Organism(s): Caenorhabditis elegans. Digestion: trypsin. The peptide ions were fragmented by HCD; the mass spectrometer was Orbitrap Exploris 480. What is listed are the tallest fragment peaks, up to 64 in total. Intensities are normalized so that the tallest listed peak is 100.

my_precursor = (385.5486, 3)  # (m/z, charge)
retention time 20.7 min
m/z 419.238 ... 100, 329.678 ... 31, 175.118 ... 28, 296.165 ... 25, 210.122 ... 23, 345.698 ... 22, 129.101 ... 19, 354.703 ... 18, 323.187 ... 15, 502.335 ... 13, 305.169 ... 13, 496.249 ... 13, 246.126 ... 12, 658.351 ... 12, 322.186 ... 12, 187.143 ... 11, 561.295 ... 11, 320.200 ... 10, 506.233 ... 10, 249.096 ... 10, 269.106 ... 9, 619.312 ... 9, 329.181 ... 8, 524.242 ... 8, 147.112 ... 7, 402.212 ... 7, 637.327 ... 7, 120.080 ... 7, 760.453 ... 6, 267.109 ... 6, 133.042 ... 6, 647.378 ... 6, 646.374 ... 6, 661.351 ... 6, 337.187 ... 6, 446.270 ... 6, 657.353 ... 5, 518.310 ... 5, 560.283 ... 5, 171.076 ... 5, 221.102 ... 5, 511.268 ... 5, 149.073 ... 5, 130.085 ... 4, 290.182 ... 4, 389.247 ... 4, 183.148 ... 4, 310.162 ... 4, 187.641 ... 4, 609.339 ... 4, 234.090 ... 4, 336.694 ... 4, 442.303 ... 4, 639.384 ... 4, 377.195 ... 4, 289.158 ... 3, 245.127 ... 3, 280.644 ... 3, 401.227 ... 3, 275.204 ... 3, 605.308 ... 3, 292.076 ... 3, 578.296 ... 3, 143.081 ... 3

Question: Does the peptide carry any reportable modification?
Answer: No, there is none to report.

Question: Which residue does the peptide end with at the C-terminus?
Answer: Arginine, symbol R.

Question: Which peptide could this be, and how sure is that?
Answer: EHKEIVPFR 99%

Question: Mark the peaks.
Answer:
y1 +R	175.118
y2 +F	322.186
y3 +P	419.238
y3(2+)	210.122
y4 +V	518.310
b2 +EH	267.109
b4 +KE	524.242
b5 +I	637.327
y3-H2O	401.227
y3-NH3	402.212
b2-H2O	249.096
b3-H2O	377.195
b4-H2O	506.233
b5-H2O	619.312
b5-H2O(2+)	310.162
a4	496.249
F immonium	120.080

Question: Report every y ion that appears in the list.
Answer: y1, y2, y3 and y4.